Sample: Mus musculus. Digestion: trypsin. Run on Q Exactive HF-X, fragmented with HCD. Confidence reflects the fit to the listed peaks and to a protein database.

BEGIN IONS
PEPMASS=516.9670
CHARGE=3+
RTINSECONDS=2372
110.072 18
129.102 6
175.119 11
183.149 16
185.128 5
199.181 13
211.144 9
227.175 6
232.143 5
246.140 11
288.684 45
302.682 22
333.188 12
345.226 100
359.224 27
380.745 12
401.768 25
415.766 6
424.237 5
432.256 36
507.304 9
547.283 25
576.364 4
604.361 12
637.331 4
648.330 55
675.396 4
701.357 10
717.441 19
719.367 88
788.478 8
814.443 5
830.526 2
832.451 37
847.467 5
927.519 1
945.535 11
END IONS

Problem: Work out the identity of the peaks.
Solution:
- 175.119: y1 +R
- 333.188: y3 +AS
- 432.256: y4 +V
- 547.283: y5 +D
- 648.330: y6 +T
- 719.367: y7 +A
- 832.451: y8 +I
- 945.535: y9 +L
- 246.140: b5++
- 604.361: b6 +I
- 302.682: b6++
- 717.441: b7 +L
- 359.224: b7++
- 830.526: b8 +I
- 415.766: b8++
- 701.357: y7-H2O
- 814.443: y8-H2O
- 927.519: y9-H2O
- 576.364: a6
- 183.149: int PI-CO
- 185.128: int IA
- 199.181: int IL-CO
- 211.144: int PI
- 227.175: int IL
- 110.072: imm H

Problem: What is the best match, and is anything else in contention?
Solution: HGKAPILIATDVASR
Certainty: 0.99